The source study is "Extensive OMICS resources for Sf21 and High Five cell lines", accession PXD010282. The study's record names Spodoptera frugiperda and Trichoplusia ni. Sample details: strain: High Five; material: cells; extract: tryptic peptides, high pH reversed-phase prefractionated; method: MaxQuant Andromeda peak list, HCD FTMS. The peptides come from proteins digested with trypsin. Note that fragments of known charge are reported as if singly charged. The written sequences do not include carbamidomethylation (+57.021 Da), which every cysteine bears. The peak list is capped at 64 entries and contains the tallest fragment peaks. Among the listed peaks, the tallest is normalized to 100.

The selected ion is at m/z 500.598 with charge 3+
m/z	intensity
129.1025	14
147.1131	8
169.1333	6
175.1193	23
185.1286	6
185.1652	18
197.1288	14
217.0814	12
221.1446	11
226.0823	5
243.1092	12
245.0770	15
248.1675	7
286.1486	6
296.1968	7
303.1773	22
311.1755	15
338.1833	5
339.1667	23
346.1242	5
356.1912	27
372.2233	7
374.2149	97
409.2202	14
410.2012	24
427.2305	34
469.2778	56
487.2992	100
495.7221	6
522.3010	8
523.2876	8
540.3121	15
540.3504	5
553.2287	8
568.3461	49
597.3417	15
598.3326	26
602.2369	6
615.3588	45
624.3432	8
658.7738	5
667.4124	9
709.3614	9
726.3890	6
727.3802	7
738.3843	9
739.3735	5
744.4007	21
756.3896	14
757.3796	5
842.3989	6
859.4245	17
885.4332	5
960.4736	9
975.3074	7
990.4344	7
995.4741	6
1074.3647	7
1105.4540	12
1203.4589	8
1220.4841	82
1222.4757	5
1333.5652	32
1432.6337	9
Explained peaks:
175.1193,y1
303.1773,y2
374.2149,y3
487.2992,y4
615.3588,y5
744.4007,y6
859.4245,y7
960.4736,y8
243.1092,b2
356.1912,b3
427.2305,b4
540.3121,b5
756.3896,b7
885.4332,b8
286.1486,y2-NH3
598.3326,y5-NH3
726.3890,y6-H2O
727.3802,y6-NH3
842.3989,y7-NH3
226.0823,b2-NH3
338.1833,b3-H2O
339.1667,b3-NH3
409.2202,b4-H2O
410.2012,b4-NH3
522.3010,b5-H2O
523.2876,b5-NH3
738.3843,b7-H2O
995.4741,b9-H2O
185.1286,internal LA
217.0814,internal TD
245.0770,internal DE
346.1242,internal TDE
Ranking:
1) QNLALTDEQLAQR | firm
Modified residues: none
Elemental formula: C62H106N20O23
Bond coverage: 11 of 12
Protein: Small glutamine-rich tetratricopeptide repeat-containing protein alpha-like (LOC113499301, A0A7E5W4H2)
Location: 181-193
Organism: Trichoplusia ni
Stretches of unproven order: Q1-N2